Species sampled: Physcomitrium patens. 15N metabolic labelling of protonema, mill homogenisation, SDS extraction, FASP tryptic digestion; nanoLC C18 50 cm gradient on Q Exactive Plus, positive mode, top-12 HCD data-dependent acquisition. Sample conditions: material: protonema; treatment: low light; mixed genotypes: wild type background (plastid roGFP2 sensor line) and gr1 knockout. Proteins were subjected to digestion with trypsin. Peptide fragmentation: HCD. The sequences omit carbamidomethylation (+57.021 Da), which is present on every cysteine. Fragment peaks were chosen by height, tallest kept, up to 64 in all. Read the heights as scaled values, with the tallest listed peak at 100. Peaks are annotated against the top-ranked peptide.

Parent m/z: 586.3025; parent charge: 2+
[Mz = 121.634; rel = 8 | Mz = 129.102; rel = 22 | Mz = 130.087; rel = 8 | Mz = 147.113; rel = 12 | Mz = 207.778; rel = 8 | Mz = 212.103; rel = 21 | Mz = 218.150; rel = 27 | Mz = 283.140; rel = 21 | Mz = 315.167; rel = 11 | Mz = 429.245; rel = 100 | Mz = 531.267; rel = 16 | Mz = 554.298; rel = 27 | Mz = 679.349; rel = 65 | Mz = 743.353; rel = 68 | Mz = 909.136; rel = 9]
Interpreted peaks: 129.102 = y1-H2O+ | 130.087 = y1-NH3+ | 147.113 = y1+ | 212.103 = internal PN | 218.150 = y2+ | 283.140 = internal PNA | 315.167 = y3-NH3+ | 429.245 = y4+ | 531.267 = b5+ | 554.298 = precursor-CH4SO++ | 679.349 = b7-CH4SO+ | 743.353 = b7+
Top hit: RGM(ox)AVPDPNAK
Confidence in the match: strong
Calculated monoisotopic mass: 1170.5815 Da; Precursor mass error: +7.6 ppm; Explained intensity: 94%; Backbone bonds with an ion: 4 of 10; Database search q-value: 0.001; Protein: Lipoxygenase (LOC112292633, A9U1H4); Measured neutral mass: 1170.590 Da; Stretches of unproven order: R1-V5, P6-D7, P8-N9